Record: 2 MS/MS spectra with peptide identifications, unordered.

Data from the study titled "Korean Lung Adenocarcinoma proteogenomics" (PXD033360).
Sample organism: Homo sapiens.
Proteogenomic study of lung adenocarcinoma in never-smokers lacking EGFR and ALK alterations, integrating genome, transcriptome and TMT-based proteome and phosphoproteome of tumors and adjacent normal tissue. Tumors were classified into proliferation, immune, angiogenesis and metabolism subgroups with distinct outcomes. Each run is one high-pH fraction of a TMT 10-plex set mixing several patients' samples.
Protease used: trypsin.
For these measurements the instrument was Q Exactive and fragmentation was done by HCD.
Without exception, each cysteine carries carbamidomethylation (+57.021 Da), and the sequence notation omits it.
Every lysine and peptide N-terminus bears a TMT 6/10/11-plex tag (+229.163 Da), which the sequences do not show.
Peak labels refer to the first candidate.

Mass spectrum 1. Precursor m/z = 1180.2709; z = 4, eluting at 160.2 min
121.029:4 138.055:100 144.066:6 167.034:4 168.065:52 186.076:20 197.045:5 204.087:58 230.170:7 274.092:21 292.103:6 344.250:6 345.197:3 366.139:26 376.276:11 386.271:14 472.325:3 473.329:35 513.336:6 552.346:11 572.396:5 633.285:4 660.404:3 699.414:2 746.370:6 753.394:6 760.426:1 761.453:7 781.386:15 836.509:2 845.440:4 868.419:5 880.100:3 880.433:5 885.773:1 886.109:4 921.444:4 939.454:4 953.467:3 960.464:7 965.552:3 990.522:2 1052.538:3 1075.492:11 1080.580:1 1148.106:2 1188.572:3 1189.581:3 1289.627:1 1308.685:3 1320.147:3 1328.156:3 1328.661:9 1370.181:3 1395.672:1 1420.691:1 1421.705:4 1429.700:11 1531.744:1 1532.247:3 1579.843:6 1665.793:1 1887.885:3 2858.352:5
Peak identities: 138.055 = oxonium HexNAc fragment | 204.087 = oxonium HexNAc | 168.065 = oxonium HexNAc-2H2O | 366.139 = oxonium HexHexNAc | 186.076 = oxonium HexNAc-H2O | 1075.492 = b7 | 376.276 = y1 | 1429.700 = Y1^2+ | 1328.661 = Y0^2+ isotope | 230.170 = tag ion | 761.453 = y4 | 960.464 = b6 | 144.066 = oxonium HexNAc fragment | 513.336 = y2 | 746.370 = b4 | 633.285 = b3 | 845.440 = b5 | 886.109 = Y0^3+ isotope | 953.467 = Y1^3+ | 1328.156 = Y0^2+ | 345.197 = b1 | 1189.581 = b8 isotope | 660.404 = y3 | 1188.572 = b8 | 990.522 = y6 | 885.773 = Y0^3+ | 1665.793 = b12 | 1289.627 = b9
Candidate: DQCIVDDITYNVNDTFHK carrying about 2061 Da of N-glycan of unsettled composition, taking the precursor as the M+2 isotope peak
Estimated confidence: 90%
Alternative assignments: none

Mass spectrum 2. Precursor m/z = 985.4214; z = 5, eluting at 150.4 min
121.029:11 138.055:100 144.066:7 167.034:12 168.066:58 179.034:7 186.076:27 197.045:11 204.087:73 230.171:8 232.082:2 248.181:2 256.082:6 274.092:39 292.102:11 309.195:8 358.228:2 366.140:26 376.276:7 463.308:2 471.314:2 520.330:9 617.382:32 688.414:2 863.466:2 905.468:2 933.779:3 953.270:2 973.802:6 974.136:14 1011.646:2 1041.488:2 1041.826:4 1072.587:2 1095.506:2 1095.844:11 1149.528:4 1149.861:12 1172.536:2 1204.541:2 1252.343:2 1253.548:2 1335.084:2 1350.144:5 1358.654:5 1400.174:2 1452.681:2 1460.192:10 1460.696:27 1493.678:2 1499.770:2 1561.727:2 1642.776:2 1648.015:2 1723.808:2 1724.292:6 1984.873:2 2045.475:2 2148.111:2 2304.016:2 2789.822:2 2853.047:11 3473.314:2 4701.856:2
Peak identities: 138.055 = oxonium HexNAc fragment | 204.087 = oxonium HexNAc | 168.066 = oxonium HexNAc-2H2O | 274.092 = oxonium NeuAc-H2O | 617.382 = y4 | 1460.696 = Y1^2+ isotope | 186.076 = oxonium HexNAc-H2O | 366.140 = oxonium HexHexNAc | 974.136 = Y1^3+ isotope | 1149.861 = Y4^3+ isotope | 292.102 = oxonium NeuAc | 1095.844 = Y3^3+ isotope | 1460.192 = Y1^2+ | 520.330 = y3 | 309.195 = y4^2+ | 230.171 = tag ion | 144.066 = oxonium HexNAc fragment | 376.276 = y1 | 973.802 = Y1^3+ | 1358.654 = Y0^2+ | 1041.826 = Y2^3+ isotope | 1149.528 = Y4^3+ | 463.308 = y2 | 905.468 = y7 | 1095.506 = Y3^3+ | 1561.727 = Y2^2+ | 1041.488 = Y2^3+ | 688.414 = y5
Candidate: IN(+2204.77)HCRFDEFFSEGCAPGSK as its M+2 isotope
Estimated confidence: 90%
Alternative assignments: none